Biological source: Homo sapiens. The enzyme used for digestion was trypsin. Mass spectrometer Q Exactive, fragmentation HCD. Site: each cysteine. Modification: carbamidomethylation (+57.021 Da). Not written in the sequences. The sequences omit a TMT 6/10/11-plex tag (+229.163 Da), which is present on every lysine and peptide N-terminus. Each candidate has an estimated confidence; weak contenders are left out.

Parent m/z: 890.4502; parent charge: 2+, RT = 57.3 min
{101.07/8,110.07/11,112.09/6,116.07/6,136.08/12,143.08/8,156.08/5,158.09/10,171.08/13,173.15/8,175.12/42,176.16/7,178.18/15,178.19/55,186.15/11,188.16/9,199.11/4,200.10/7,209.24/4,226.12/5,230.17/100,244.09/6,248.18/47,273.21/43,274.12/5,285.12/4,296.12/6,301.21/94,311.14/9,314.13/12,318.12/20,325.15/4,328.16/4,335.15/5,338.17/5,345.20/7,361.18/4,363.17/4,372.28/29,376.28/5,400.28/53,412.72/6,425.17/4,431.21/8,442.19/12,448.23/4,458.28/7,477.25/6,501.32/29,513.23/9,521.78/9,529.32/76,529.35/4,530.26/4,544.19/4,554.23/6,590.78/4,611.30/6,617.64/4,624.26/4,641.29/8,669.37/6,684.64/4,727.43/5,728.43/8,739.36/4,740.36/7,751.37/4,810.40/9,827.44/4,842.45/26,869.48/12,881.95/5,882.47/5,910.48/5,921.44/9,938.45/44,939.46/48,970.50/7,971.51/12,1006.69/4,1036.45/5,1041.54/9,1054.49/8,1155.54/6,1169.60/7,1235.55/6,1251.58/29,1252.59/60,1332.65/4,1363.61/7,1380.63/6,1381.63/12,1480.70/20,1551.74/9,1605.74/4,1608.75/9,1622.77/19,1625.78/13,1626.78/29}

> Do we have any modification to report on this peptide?
Nope.

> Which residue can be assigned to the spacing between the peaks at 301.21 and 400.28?
The peaks are 99.07 apart, matching valine (V) with residue mass 99.07.

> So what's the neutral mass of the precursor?
From (m/z − 1.00728) × 2 we get 1778.886 Da.

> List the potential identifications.
  AVEPTDQAQYLCR: 99%

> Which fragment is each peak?
  101.07 Q immonium
  112.09 R-17 immonium
  136.08 Y immonium
  158.09 y1-17
  175.12 y1
  199.11 int. PT
  200.10 int. QA
  230.17 whole tag
  244.09 int. DQ
  273.21 a1
  274.12 int. LC
  296.12 int. PTD-18
  301.21 b1
  314.13 int. PTD
  318.12 y2-17
  328.16 int. QAQ
  335.15 y2
  363.17 int. AQY
  372.28 a2
  400.28 b2
  431.21 y3-17
  442.19 int. PTDQ
  448.23 y3
  501.32 a3
  513.23 int. PTDQA
  529.32 b3
  611.30 y4
  641.29 int. PTDQAQ
  727.43 b5
  739.36 y5
  810.40 y6
  842.45 b6
  921.44 y7-17
  938.45 y7
  939.46 y7 isotope
  970.50 b7
  1036.45 y8-17
  1041.54 b8
  1169.60 b9
  1251.58 y10
  1380.63 y11

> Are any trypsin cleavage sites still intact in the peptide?
No missed cleavages.